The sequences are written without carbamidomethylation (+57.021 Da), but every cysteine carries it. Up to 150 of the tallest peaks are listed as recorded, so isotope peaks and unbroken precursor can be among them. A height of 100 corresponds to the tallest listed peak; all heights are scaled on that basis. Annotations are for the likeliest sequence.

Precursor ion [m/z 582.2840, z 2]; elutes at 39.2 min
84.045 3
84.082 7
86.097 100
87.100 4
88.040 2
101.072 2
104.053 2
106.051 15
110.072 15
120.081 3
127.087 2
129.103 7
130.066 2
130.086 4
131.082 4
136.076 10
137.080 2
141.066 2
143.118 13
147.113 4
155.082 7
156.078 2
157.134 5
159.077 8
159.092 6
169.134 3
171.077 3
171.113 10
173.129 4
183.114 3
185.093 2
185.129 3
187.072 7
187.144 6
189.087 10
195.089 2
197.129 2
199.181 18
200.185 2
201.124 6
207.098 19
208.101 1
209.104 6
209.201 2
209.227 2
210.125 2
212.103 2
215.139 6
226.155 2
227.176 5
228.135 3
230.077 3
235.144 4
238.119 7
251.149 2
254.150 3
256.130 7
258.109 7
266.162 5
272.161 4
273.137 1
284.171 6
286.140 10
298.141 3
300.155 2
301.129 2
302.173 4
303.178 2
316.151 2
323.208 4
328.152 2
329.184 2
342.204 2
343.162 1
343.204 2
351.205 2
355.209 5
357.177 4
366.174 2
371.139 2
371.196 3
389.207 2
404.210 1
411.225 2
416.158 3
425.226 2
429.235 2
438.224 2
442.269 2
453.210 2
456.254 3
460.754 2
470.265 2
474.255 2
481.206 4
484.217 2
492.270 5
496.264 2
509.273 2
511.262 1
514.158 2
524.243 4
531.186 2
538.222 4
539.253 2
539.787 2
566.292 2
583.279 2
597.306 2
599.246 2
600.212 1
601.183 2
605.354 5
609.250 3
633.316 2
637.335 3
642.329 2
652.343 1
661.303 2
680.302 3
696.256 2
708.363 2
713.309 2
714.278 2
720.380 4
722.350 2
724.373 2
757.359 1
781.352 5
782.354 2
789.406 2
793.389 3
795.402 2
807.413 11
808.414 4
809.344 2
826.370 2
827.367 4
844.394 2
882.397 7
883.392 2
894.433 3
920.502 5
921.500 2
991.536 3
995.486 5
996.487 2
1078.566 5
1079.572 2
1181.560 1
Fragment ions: 106.051 [y1], 207.098 [y2], 227.176 [b2], 342.204 [b3], 456.254 [b4], 642.329 [b5], 757.359 [b6], 844.394 [b7], 88.040 [y1-H2O], 189.087 [y2-H2O], 302.173 [y3-H2O], 389.207 [y4-H2O], 826.370 [b7-H2O], 827.367 [b7-NH3], 199.181 [a2], 298.141 [internal DSL-H2O], 316.151 [internal DSL], 343.162 [internal LDN], 416.158 [internal DNW], 531.186 [internal DNWD], 86.097 [imm L/I], 159.092 [imm W], 87.100 [imm L/I M+1], 200.185 [a2 M+1], 208.101 [y2 M+1], 303.178 [y3-H2O M+1]
Best hit: LLDNWDSLTS
Conf.: uncertain, 45%
Observed mass: 1162.553 Da

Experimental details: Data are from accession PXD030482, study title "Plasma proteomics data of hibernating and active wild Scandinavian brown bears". Species: Ursus arctos arctos. Recorded for this sample: material: blood plasma (EDTA); extract: 50K MWCO filter permeate. Protein cleavage by trypsin. Instrument: Q Exactive HF (fragmentation by HCD).